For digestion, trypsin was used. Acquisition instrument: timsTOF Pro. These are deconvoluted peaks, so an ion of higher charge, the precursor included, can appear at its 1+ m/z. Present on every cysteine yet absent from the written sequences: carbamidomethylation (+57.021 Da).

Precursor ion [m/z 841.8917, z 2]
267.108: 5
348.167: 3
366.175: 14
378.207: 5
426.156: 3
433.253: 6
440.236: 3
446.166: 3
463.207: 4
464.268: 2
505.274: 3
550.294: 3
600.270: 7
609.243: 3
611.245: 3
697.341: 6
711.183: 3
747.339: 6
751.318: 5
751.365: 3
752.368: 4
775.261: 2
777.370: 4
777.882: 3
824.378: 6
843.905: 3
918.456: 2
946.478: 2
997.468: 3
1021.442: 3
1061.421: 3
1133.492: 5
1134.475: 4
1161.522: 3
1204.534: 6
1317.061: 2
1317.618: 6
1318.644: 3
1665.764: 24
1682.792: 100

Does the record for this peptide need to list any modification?
Negative.

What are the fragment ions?
463.207 → y3
600.270 → y4
747.339 → y5
1133.492 → y9
1204.534 → y10
1317.618 → y11
777.370 → y13++
267.108 → b2
366.175 → b3
550.294 → b5
751.365 → b7
348.167 → b3-H2O
918.456 → b9-H2O
426.156 → internal HCQ

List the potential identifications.
EHVIANSGQFHCQR - 99%

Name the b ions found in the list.
b2, b3, b5 and b7.

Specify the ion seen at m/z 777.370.
The ion observed at m/z 777.370 is y13++. It represents the last 13 residues (HVIANSGQFHCQR), charge 2+.

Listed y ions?
y3, y4, y5, y9, y10, y11 and y13.

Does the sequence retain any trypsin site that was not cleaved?
Missed cleavages: none.